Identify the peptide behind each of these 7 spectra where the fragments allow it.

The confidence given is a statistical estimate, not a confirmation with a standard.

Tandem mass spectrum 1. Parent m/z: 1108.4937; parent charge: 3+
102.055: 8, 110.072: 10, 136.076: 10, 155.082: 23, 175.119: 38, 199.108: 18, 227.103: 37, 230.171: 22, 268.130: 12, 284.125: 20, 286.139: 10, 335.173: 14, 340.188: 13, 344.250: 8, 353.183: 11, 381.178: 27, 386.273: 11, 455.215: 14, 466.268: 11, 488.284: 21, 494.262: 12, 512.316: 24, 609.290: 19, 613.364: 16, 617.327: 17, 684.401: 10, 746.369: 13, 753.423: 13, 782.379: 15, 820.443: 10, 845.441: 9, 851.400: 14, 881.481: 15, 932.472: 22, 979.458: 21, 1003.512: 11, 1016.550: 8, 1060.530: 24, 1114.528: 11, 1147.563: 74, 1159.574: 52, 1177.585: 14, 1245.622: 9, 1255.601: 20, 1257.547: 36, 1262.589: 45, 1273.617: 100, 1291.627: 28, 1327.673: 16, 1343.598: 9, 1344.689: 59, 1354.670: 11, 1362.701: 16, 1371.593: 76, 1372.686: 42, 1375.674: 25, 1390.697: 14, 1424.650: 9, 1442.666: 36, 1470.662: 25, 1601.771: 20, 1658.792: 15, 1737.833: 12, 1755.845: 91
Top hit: [TMT6plex]-RGS[Phospho]TAS[Phospho]QYDNVPGPELDSGASVEEALER [medium]; alternatively [TMT6plex]-RGST[Phospho]AS[Phospho]QYDNVPGPELDSGASVEEALER [very low]
The peaks do not settle the modification site.
Source protein: USP6 N-terminal-like protein (USP6NL, Q92738)
Protein positions: 544-571
Labelled peaks, taking the likeliest candidate: 102.055 [imm E] | 136.076 [imm Y] | 155.082 [internal PG] | 175.119 [y1] | 199.108 [internal PE-CO] | 227.103 [internal PE] | 230.171 [tag ion] | 284.125 [internal GPE] | 340.188 [internal PEL] | 381.178 [internal PGPE] | 386.273 [b1] | 455.215 [internal PELD] | 488.284 [y4] | 494.262 [internal PGPEL] | 512.316 [b3-H3PO4] | 609.290 [internal PGPELD] | 613.364 [b4-H3PO4] | 617.327 [y5] | 684.401 [b5-H3PO4] | 746.369 [y6] | 782.379 [b5] | 845.441 [y7] | 851.400 [b6-H3PO4] | 932.472 [y8] | 979.458 [b7-H3PO4] | 1003.512 [y9] | 1060.530 [y10] | 1147.563 [y11] | 1257.547 [b9-H3PO4] | 1262.589 [y12] | 1371.593 [b10-H3PO4] | 1375.674 [y13] | 1470.662 [b11-H3PO4] | 1601.771 [y15] | 1658.792 [y16] | 1737.833 [y17-H2O] | 1755.845 [y17]

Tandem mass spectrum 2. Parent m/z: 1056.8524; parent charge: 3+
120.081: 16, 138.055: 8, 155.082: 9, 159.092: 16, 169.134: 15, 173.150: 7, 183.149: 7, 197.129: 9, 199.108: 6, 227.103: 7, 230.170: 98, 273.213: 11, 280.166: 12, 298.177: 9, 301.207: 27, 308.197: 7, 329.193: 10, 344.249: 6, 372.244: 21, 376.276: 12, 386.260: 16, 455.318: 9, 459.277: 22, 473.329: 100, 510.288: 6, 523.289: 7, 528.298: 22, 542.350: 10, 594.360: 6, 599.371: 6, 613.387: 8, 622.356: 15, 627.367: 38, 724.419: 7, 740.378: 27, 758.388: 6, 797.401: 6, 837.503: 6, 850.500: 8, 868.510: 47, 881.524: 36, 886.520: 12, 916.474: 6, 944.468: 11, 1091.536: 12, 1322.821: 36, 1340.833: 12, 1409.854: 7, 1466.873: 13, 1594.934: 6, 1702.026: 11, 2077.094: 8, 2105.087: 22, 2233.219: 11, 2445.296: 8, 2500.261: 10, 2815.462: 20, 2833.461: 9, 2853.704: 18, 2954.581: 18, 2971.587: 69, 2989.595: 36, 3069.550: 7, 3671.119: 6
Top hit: [TMT6plex]-AASS[Phospho]PDGFFWTQGSPK[TMT6plex]PGTAS[Phospho]PK[TMT6plex] [fairly high]
Formula: C129[13C]12H215N30[15N]3O45P2
Precursor error: +0.5 ppm
Source protein: Inactive tyrosine-protein kinase PRAG1 (PRAG1, Q86YV5)
Protein positions: 824-846
Residues the ladder does not order: S4-S21
Labelled peaks: 120.081 [imm F] | 155.082 [internal PG] | 159.092 [imm W] | 230.170 [tag ion] | 273.213 [a1] | 301.207 [b1] | 344.249 [a2] | 372.244 [b2] | 376.276 [y1] | 455.318 [y2-H2O] | 459.277 [b3] | 473.329 [y2] | 528.298 [b4-H3PO4] | 542.350 [y3-H3PO4] | 599.371 [internal GSPK[TMT6plex]] | 613.387 [y4-H3PO4] | 740.378 [b6-H3PO4] | 797.401 [b7-H3PO4] | 868.510 [y7-H3PO4] | 944.468 [b8-H3PO4] | 1091.536 [b9-H3PO4] | 1322.821 [y9-H3PO4] | 1409.854 [y10-H3PO4] | 1466.873 [y11-H3PO4] | 1594.934 [y12-H3PO4] | 2105.087 [b16-H3PO4] | 2233.219 [y17-H3PO4] | 2445.296 [y19-H3PO4]

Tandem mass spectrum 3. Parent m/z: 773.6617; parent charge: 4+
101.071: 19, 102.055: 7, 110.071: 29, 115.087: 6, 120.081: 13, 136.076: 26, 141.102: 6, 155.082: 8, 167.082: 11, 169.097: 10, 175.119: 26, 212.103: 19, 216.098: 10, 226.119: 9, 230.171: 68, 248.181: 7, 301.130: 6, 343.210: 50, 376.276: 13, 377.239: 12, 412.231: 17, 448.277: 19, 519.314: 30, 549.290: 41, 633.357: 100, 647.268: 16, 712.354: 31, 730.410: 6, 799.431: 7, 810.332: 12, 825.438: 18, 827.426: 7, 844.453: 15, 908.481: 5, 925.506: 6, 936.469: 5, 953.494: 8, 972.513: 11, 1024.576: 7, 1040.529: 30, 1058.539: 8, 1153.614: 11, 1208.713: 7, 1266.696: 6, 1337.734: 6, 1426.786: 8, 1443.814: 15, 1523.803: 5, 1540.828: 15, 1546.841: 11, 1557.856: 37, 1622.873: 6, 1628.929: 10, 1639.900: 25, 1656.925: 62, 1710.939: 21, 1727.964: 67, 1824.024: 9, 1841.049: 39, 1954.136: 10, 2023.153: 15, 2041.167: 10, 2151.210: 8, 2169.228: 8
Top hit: [TMT6plex]-FAANPNQNK[TMT6plex]NVALLSQLYHS[Phospho]PAR [high]
Formula: C129[13C]8H218N37[15N]2O40P
Precursor error: +0.2 ppm
Source protein: ELAV-like protein 1 (ELAVL1, Q15717)
Protein positions: 183-205
Residues the ladder does not order: N8-K9, H19-S20, P21-A22
Labelled peaks: 101.071 [imm Q] | 110.071 [imm H] | 120.081 [imm F] | 136.076 [imm Y] | 141.102 [internal PA-CO] | 169.097 [internal PA] | 175.119 [y1] | 212.103 [internal NP] | 216.098 [internal SQ] | 230.171 [tag ion] | 301.130 [internal YH] | 343.210 [y3] | 377.239 [b1] | 412.231 [y4-H3PO4] | 448.277 [b2] | 519.314 [b3] | 549.290 [y5-H3PO4] | 633.357 [b4] | 647.268 [y5] | 712.354 [y6-H3PO4] | 730.410 [b5] | 810.332 [y6] | 825.438 [y7-H3PO4] | 827.426 [b6-NH3] | 844.453 [b6] | 925.506 [internal PNQNK[TMT6plex]N] | 953.494 [y8-H3PO4] | 972.513 [b7] | 1040.529 [y9-H3PO4] | 1153.614 [y10-H3PO4] | 1266.696 [y11-H3PO4] | 1337.734 [y12-H3PO4] | 1426.786 [b9-NH3] | 1443.814 [b9] | 1540.828 [b10-NH3] | 1557.856 [b10] | 1628.929 [a11] | 1639.900 [b11-NH3] | 1656.925 [b11] | 1710.939 [b12-NH3] | 1727.964 [b12] | 1824.024 [b13-NH3] | 1841.049 [b13] | 1954.136 [b14] | 2023.153 [b15-H2O] | 2041.167 [b15] | 2151.210 [b16-H2O] | 2169.228 [b16]

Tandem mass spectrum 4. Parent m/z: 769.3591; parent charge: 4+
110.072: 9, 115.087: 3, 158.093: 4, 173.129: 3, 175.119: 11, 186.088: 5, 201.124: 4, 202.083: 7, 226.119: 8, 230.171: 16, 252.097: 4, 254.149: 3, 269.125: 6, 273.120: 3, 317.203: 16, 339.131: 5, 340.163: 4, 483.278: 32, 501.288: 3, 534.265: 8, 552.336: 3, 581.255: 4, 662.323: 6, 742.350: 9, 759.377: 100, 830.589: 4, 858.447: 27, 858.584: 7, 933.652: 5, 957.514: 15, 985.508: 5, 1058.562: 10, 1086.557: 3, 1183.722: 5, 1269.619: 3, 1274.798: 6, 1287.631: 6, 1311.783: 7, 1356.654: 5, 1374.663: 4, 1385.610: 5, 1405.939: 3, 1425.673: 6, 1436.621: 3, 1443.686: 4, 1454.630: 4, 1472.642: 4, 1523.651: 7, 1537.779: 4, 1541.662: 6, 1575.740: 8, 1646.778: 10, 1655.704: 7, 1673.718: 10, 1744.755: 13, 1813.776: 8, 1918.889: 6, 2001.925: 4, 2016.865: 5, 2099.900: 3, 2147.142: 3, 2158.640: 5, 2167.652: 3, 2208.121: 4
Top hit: [TMT6plex]-SPS[Phospho]PGPNHTSNSSNASNATVVPQNSSAR [fairly high]; alternatively [TMT6plex]-SPSPGPNHT[Phospho]SNSSNASNATVVPQNSSAR [very low]
The peaks do not settle the modification site.
Formula: C118[13C]4H198N40[15N]O50P
Precursor error: +0.6 ppm
Source protein: WW domain-containing adapter protein with coiled-coil (WAC, Q9BTA9)
Protein positions: 523-550
Residues the ladder does not order: P2-S3, P4-N11, S13-N14, S16-A18, N24-A27
Labelled peaks, taking the likeliest candidate: 110.072 [imm H] | 158.093 [y1-NH3] | 173.129 [internal TV-CO] | 175.119 [y1] | 186.088 [internal NA] | 201.124 [internal TV] | 202.083 [internal SN] | 226.119 [internal PQ] | 230.171 [tag ion] | 269.125 [internal GPN] | 273.120 [internal SNA] | 317.203 [b1] | 340.163 [internal PQN] | 483.278 [b3-H3PO4] | 534.265 [y5] | 581.255 [b3] | 662.323 [y6] | 742.350 [y7-NH3] | 759.377 [y7] | 858.447 [y8] | 957.514 [y9] | 985.508 [b8-H3PO4] | 1058.562 [y10] | 1086.557 [b9-H3PO4] | 1287.631 [b11-H3PO4] | 1374.663 [b12-H3PO4] | 1385.610 [b11] | 1454.630 [b12-H2O] | 1472.642 [b12] | 1541.662 [b13-H2O] | 1575.740 [b14-H3PO4] | 1646.778 [b15-H3PO4] | 1655.704 [b14-H2O] | 1673.718 [b14] | 1744.755 [b15] | 1813.776 [b16-H2O] | 1918.889 [b18-H3PO4] | 2016.865 [b18] | 2099.900 [b19-H2O]

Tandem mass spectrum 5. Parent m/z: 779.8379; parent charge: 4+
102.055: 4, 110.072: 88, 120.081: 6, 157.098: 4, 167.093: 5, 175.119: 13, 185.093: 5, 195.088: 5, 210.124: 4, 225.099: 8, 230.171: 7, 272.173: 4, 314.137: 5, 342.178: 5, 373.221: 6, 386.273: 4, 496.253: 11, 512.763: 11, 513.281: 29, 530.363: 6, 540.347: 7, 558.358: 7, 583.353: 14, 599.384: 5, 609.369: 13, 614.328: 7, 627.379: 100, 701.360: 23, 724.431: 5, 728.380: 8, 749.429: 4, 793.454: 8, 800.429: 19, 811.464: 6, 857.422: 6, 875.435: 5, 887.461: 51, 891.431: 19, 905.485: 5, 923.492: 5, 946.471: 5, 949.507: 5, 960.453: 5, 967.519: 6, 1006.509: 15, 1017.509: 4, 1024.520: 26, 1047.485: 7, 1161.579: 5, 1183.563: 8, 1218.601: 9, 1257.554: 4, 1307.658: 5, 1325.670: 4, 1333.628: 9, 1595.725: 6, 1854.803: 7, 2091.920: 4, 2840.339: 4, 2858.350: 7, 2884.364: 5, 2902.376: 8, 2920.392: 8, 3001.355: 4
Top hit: [TMT6plex]-RATS[Phospho]PSS[Phospho]SVSGDFDDGHHSVSTPGPSR [low]; alternatively [TMT6plex]-RATS[Phospho]PSSS[Phospho]VSGDFDDGHHSVSTPGPSR [very low]; alternatively [TMT6plex]-RATS[Phospho]PS[Phospho]SSVSGDFDDGHHSVSTPGPSR [very low]
The peaks do not settle the modification site.
Source protein: Protein polybromo-1 (PBRM1, Q86U86)
Protein positions: 7-33
Labelled peaks, taking the likeliest candidate: 110.072 [imm H] | 120.081 [imm F] | 157.098 [internal PS-CO] | 167.093 [internal GH-CO] | 175.119 [y1] | 185.093 [internal PS] | 195.088 [internal GH] | 225.099 [internal HS] | 230.171 [tag ion] | 342.178 [y10^3] | 386.273 [b1] | 496.253 [y5-NH3] | 512.763 [y10^2] | 513.281 [y5] | 530.363 [a3] | 540.347 [b3-H2O] | 558.358 [b3] | 614.328 [y6] | 627.379 [b4-H3PO4] | 701.360 [y7] | 724.431 [b5-H3PO4] | 800.429 [y8] | 811.464 [b6-H3PO4] | 887.461 [y9] | 891.431 [b6-H2O] | 1006.509 [y10-H2O] | 1024.520 [y10] | 1161.579 [y11] | 1218.601 [y12] | 1333.628 [y13] | 1595.725 [y15] | 1854.803 [y18]

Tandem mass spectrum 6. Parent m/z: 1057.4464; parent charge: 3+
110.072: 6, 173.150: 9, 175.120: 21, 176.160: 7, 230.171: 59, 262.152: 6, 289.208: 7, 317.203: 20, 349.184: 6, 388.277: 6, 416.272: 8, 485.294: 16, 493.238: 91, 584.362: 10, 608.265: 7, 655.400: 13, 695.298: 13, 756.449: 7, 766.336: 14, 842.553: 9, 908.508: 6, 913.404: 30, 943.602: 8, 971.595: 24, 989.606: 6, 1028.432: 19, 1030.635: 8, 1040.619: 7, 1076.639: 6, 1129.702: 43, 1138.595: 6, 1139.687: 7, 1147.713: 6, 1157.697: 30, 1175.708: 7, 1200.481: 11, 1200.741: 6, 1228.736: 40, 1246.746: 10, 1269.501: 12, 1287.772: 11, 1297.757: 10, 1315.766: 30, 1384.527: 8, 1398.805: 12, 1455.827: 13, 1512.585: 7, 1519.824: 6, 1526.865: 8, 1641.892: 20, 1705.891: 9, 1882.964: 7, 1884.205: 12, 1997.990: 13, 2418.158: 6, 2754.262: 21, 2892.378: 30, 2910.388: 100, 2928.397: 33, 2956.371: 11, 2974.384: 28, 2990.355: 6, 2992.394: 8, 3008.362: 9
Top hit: [TMT6plex]-SVSK[TMT6plex]ESVAS[Phospho]M[Oxidation]GADS[Phospho]GDDFASDGSSSR [high]
Formula: C115[13C]8H200N32[15N]2O57P2S
Precursor error: -0.9 ppm
Source protein: Golgin subfamily A member 1 (GOLGA1, Q92805)
Protein positions: 28-53
Residues the ladder does not order: S3-E5, S9-S14, G15-D16, G22-S23
Labelled peaks: 175.120 [y1] | 230.171 [tag ion] | 262.152 [y2] | 289.208 [a1] | 317.203 [b1] | 349.184 [y3] | 388.277 [a2] | 416.272 [b2] | 485.294 [b3-H2O] | 493.238 [y5] | 608.265 [y6] | 695.298 [y7] | 766.336 [y8] | 842.553 [b4-H2O] | 913.404 [y9] | 971.595 [b5-H2O] | 989.606 [b5] | 1028.432 [y10] | 1076.639 [b6] | 1147.713 [a7] | 1157.697 [b7-H2O] | 1175.708 [b7] | 1200.481 [y12] | 1228.736 [b8-H2O] | 1246.746 [b8] | 1269.501 [y13-H3PO4] | 1315.766 [b9-H3PO4] | 1384.527 [y14-H3PO4] | 1512.585 [y16-H3PO4] | 1519.824 [b11-H3PO4] | 1705.891 [b13-H3PO4]

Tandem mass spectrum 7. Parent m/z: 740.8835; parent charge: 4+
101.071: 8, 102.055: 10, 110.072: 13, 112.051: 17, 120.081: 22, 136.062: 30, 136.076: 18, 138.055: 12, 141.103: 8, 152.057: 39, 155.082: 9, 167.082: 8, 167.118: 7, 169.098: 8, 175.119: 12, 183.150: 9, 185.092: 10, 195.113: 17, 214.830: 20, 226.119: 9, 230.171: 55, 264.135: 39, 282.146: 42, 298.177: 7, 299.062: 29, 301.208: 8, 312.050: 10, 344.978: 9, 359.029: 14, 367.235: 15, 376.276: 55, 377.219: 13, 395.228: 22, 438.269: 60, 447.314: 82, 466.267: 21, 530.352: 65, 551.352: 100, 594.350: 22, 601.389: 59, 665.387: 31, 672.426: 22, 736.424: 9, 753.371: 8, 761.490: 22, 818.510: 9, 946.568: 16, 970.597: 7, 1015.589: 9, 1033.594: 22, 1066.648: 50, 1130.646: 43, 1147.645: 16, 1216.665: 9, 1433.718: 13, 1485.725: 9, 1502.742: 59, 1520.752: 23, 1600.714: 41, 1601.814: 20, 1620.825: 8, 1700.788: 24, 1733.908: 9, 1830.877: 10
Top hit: [TMT6plex]-AHLPLGQSNS[Phospho]C[Carbamidomethyl]GSVLPPSLAAM[Oxidation]AK[TMT6plex] [low]; alternatively [TMT6plex]-AHLPLGQSNSC[Carbamidomethyl]GS[Phospho]VLPPSLAAM[Oxidation]AK[TMT6plex] [very low]; alternatively [TMT6plex]-AHLPLGQS[Phospho]NSC[Carbamidomethyl]GSVLPPSLAAM[Oxidation]AK[TMT6plex] [very low]
The peaks do not settle the modification site.
Source protein: Pleckstrin homology-like domain family B member 2 (PHLDB2, Q86SQ0)
Protein positions: 925-948
Labelled peaks, taking the likeliest candidate: 101.071 [imm Q] | 110.072 [imm H] | 167.082 [internal PS-H2O] | 167.118 [internal PP-CO] | 185.092 [internal PS] | 195.113 [internal PP] | 230.171 [tag ion] | 264.135 [internal PPS-H2O] | 282.146 [internal PPS] | 298.177 [internal PSL] | 301.208 [b1] | 376.276 [y1] | 395.228 [internal LPPS] | 438.269 [b2] | 447.314 [y2] | 466.267 [internal PPSLA] | 530.352 [y3-CH4SO] | 551.352 [b3] | 594.350 [y3] | 601.389 [y4-CH4SO] | 665.387 [y4] | 672.426 [y5-CH4SO] | 736.424 [y5] | 761.490 [b5] | 818.510 [b6] | 946.568 [b7] | 1015.589 [b8-H2O] | 1033.594 [b8] | 1066.648 [y9-CH4SO] | 1130.646 [y9] | 1147.645 [b9] | 1216.665 [b10-H3PO4] | 1433.718 [b12-H3PO4] | 1520.752 [b13-H3PO4] | 1600.714 [b13-H2O] | 1830.877 [b15]

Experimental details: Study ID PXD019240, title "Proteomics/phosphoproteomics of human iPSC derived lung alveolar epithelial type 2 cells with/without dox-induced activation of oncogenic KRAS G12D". The biological material was derived from Homo sapiens. Tryptic digestion, TMT 10-plex labelling of eight samples, pooling, basic reversed-phase HPLC into 12 fractions; each fraction analysed directly for proteome and after phosphopeptide enrichment; HCD on Q Exactive HF-X; MaxQuant/Andromeda peak lists. The proteins were cleaved with trypsin. Instrument of acquisition: Q Exactive HF-X. Where isotope peaks gave a fragment's charge, it was converted to its singly charged m/z.